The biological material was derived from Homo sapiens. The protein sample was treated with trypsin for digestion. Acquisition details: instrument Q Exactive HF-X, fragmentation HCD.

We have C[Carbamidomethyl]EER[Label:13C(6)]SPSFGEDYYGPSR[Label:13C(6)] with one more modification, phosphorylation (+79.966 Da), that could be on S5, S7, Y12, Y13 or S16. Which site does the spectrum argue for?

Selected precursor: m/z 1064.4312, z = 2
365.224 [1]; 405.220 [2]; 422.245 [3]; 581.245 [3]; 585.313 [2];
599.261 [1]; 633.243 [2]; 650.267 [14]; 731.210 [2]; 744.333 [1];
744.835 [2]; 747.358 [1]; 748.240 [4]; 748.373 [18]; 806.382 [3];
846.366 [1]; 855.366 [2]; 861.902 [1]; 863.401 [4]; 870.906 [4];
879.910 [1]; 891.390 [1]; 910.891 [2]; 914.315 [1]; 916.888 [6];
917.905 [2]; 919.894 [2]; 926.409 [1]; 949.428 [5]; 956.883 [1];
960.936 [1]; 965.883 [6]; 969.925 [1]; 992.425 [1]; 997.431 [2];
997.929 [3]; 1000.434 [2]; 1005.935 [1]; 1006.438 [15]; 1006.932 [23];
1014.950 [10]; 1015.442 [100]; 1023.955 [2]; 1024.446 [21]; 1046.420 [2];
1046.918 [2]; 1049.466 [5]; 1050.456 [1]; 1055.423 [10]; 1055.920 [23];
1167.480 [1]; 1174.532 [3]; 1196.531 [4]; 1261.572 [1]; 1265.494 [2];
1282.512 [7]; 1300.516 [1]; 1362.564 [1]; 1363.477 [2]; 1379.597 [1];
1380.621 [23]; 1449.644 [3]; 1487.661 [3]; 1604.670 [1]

It is S5, and not S7, that fits b5 at 748.240 and y12 at 1380.621. The ions y6 at 748.373, y9 at 1049.466 and y12 at 1380.621 fit S5 and not Y12. On the basis of y6 at 748.373, y9 at 1049.466 and y12 at 1380.621, the site that fits is S5, not Y13. The site is S5, that is, C[Carbamidomethyl]EER[Label:13C(6)]S[Phospho]PSFGEDYYGPSR[Label:13C(6)].

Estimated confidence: 0.99
Peaks accounted for:
mz,ion
365.224,y3
422.245,y4
585.313,y5
748.373,y6
863.401,y7
1049.466,y9
1196.531,y10
1380.621,y12
855.366,y14²⁺
919.894,y15²⁺
581.245,b4
748.240,b5
405.220,y4-NH3
846.366,y7-NH3
1449.644,y13-H3PO4
806.382,y14-H3PO4²⁺
870.906,y15-H3PO4²⁺
910.891,y15-H2O²⁺
650.267,b5-H3PO4
731.210,b5-NH3
914.315,b7-H2O
1167.480,b10-H3PO4
1282.512,b11-H3PO4
1363.477,b11-NH3
1015.442,precursor-H3PO4²⁺
1055.423,precursor-H2O²⁺
1055.920,precursor-NH3²⁺